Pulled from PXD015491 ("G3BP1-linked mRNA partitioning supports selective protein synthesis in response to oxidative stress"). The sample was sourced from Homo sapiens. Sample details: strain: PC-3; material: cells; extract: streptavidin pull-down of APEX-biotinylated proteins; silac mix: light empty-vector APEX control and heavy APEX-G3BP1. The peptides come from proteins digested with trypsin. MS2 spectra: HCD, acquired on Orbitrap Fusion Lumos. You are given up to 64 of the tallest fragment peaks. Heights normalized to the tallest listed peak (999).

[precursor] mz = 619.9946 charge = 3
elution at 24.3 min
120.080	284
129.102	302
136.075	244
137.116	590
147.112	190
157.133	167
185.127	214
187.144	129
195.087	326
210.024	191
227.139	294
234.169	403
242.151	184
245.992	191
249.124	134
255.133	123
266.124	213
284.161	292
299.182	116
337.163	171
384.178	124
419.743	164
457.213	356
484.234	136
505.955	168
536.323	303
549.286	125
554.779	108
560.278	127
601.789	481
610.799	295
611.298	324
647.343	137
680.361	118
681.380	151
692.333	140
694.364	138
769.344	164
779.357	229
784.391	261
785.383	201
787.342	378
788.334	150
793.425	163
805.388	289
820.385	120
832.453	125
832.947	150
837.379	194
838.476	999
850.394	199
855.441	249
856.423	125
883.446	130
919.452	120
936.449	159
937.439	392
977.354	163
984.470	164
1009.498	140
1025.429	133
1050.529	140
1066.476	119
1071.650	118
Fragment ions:
  120.080 imm(F)
  137.116 y1-H2O
  195.087 b2
  266.124 b3
  299.182 y3
  337.163 b4
  419.743 y8++
  484.234 b5
  536.323 y10++
  787.342 b8
  832.453 y16++
  832.947 y16++ iso1
  838.476 y8
  1071.650 y10
Match: GHAAFTSDPK(+8)PTIEVSGK(+8)
Confidence: medium, 70%
Neutral mass: 1856.962 Da